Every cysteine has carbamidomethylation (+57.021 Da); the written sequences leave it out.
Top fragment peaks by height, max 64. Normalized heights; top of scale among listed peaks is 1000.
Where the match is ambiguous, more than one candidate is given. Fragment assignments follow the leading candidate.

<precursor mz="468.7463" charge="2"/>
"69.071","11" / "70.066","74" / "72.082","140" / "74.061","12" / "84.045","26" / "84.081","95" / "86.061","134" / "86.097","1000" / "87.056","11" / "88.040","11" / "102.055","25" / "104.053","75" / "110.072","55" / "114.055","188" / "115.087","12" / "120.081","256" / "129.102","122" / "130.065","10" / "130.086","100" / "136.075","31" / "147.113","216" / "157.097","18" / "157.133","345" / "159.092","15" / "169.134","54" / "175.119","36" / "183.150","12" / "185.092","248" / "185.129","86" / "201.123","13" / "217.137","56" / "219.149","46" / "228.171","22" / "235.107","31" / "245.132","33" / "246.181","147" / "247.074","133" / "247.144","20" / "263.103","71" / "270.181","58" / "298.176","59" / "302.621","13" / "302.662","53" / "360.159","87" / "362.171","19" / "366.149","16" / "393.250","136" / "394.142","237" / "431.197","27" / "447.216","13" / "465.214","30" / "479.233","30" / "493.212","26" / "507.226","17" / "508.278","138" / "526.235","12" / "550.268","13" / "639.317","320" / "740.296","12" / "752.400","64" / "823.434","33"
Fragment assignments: {"86.097": "Imm-L/I", "157.133": "AL-CO internal", "639.317": "y5", "120.081": "Imm-F", "185.092": "b2", "394.142": "MDF internal", "147.113": "y1", "114.055": "b1", "246.181": "y2", "72.082": "Imm-V", "508.278": "y4", "393.250": "y3", "86.061": "a1", "247.074": "MD internal", "129.102": "y1-H2O", "130.086": "y1-NH3", "84.081": "Imm-K-NH3", "360.159": "LMD internal", "185.129": "AL internal", "104.053": "Imm-M", "263.103": "DF internal", "752.400": "y6", "298.176": "b3", "270.181": "a3", "217.137": "LM-CO internal", "219.149": "FV-CO internal", "245.132": "LM internal", "823.434": "y7", "235.107": "DF-CO internal", "431.197": "ALMD internal", "493.212": "MDFV internal", "228.171": "y2-H2O", "247.144": "FV internal", "362.171": "DFV internal", "157.097": "a2", "507.226": "LMDF internal", "526.235": "b5-H2O", "88.040": "Imm-D"}
Proposed sequence: [+42.0106]-AALMDFVK (prob. 99%)
Mods: acetylation on the N-terminus
Theoretical neutral mass: 935.4786 Da
Error: -0.6 ppm
Matched intensity: 89%
Protein match: Glucose-6-phosphate isomerase (PGI, A7LKP5)
Species: Echinococcus multilocularis
Measured neutral mass: 935.478 Da

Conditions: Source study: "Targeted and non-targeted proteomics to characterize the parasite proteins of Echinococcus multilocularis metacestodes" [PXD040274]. The sample derives from Echinococcus multilocularis. Conditions of this sample: material: metacestode vesicle tissue; method: nanoLC C18, Q Exactive, data-dependent label-free. The digest was prepared with trypsin. Ion dissociation was performed by HCD.